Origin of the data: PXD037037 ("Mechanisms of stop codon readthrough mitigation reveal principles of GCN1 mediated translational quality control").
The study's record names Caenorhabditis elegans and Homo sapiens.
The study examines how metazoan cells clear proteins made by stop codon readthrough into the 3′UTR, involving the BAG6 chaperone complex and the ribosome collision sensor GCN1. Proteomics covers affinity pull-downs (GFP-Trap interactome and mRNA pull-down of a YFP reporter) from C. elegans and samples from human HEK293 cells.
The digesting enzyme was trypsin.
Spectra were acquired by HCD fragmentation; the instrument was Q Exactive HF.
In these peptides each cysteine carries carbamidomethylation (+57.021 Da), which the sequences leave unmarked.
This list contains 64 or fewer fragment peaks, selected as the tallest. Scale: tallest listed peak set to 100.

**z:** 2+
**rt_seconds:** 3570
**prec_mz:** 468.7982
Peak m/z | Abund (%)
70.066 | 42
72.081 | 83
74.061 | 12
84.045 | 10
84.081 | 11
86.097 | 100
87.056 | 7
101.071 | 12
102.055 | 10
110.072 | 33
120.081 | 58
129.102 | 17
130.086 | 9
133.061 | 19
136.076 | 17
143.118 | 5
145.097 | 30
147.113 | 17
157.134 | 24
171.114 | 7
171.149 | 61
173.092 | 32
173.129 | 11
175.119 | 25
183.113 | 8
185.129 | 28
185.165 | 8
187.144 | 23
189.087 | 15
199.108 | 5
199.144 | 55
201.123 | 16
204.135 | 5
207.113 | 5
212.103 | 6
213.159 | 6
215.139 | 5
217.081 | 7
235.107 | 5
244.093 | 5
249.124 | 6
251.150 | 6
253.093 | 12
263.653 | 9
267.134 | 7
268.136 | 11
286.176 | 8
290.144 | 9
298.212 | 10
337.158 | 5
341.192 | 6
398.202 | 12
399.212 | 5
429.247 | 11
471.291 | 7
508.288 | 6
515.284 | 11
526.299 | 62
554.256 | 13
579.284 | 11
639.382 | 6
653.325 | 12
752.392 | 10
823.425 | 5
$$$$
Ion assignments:
y1 +K 147.113
y4 +PAN 429.247
y5 +P 526.299
y5^2 263.653
y6 +L 639.382
b2 +VV 199.144
b3 +V 298.212
y1-H2O 129.102
y1-NH3 130.086
a2 171.149
internal VL-CO 185.165
internal VL 213.159
immonium P 70.066
immonium V 72.081
immonium K-NH3 84.081
immonium L/I 86.097
immonium N 87.056
Sequence: VVVLPPANK (very high, 99%)
Modifications: none; Formula: C44H77N11O11; Calculated monoisotopic mass: 935.5804 Da; Precursor error: +1.5 ppm; Intensity explained: 46%; Backbone bonds with an ion: 5 of 8; Protein: Calponin-homology (CH) domain-containing protein (fln-2, D0VWL6); Residues: 1854-1862; Neutral mass: 935.582 Da